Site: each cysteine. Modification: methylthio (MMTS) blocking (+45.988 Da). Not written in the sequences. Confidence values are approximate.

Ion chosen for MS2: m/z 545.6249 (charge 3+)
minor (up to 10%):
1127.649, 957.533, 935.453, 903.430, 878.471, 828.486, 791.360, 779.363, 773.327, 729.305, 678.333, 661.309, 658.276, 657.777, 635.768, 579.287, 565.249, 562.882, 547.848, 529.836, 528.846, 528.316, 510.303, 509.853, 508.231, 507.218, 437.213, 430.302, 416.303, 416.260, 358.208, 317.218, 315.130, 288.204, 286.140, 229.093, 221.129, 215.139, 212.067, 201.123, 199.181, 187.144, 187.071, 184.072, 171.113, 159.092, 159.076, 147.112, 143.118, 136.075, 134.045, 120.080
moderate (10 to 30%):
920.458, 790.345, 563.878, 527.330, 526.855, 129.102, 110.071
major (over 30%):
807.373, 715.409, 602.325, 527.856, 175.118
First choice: none found

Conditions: The protease here was trypsin. For these measurements the instrument was Orbitrap Exploris 480 and fragmentation was done by HCD.